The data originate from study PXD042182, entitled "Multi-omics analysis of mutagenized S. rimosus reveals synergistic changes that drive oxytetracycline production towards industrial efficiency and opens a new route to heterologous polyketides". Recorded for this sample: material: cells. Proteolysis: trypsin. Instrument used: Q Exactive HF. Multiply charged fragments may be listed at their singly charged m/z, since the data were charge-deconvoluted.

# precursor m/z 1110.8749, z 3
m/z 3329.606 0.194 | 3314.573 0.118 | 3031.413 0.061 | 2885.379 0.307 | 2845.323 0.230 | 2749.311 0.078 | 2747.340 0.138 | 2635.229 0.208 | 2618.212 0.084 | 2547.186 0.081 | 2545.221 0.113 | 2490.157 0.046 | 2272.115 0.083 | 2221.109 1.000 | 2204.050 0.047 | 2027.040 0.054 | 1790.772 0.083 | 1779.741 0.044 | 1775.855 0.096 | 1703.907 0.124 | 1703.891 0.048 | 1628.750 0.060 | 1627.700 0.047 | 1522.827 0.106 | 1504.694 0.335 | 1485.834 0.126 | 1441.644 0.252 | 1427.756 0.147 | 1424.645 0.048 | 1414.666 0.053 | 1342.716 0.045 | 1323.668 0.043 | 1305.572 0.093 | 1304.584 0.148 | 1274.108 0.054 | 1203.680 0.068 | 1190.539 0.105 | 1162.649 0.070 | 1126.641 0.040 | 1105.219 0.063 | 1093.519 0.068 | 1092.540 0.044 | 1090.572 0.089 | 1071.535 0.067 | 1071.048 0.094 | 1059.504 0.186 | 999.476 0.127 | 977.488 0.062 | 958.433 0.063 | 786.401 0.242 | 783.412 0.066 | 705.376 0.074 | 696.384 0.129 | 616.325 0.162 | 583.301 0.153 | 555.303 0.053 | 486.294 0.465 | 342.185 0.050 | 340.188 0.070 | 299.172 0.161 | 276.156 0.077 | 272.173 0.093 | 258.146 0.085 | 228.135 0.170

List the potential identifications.
#1 NLAFHLSGHILHSIYWHNMTGDGGGEPLEK	99%

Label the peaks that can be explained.
b2 at 228.135 | y2-H2O at 258.146 | y2 at 276.156 | b3 at 299.172 | b6-NH3²⁺ at 340.188 | y4 at 486.294 | a5 at 555.303 | b5 at 583.301 | b6 at 696.384 | b13-H2O²⁺ at 705.376 | b7 at 783.412 | y8 at 786.401 | y10 at 958.433 | b9 at 977.488 | y11 at 1059.504 | b18²⁺ at 1071.048 | b10 at 1090.572 | prec-NH3³⁺ at 1105.219 | y12 at 1190.539 | b11 at 1203.680 | y13 at 1304.584 | b26-NH3²⁺ at 1414.666 | b13 at 1427.756 | y14 at 1441.644 | b14-H2O at 1522.827 | y15 at 1627.700 | b15 at 1703.907 | y16 at 1790.772 | b17 at 2027.040 | b19 at 2272.115 | b22 at 2545.221 | y24-NH3 at 2618.212 | y24 at 2635.229 | b26 at 2845.323 | y26 at 2885.379